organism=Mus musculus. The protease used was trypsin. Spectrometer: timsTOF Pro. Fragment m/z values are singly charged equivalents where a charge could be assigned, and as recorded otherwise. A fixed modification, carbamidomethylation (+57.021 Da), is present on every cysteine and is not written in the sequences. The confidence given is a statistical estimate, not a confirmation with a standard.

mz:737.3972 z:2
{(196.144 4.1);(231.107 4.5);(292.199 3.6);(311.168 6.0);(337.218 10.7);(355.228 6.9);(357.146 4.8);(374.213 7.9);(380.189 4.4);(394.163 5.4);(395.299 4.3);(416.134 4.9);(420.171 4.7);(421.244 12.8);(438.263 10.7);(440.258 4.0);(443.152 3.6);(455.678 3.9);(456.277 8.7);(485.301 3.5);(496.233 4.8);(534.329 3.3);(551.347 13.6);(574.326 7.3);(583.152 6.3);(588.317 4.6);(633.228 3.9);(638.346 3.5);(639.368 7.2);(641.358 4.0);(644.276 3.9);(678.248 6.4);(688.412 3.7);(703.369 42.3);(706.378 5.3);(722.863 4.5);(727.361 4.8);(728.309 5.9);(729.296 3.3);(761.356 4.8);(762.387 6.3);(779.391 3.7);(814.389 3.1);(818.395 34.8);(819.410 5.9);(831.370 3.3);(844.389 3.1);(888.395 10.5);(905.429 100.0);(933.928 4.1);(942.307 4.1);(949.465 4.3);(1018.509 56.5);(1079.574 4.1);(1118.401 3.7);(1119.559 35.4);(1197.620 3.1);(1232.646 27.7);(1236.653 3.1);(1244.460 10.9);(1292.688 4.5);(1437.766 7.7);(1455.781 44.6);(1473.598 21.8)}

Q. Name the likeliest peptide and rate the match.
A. QLLTLSN[Deamidated]ELSQAR
Assignment confidence: 99%

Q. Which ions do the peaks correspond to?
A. 337.218 -> b3-18, 355.228 -> b3, 374.213 -> y3, 438.263 -> b4-18, 456.277 -> b4, 551.347 -> b5-18, 574.326 -> y5, 639.368 -> b6-17, 703.369 -> y6, 818.395 -> y7, 888.395 -> y8-17, 905.429 -> y8, 1018.509 -> y9, 1119.559 -> y10, 1232.646 -> y11

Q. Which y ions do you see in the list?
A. y3, y5, y6, y7, y8, y9, y10 and y11.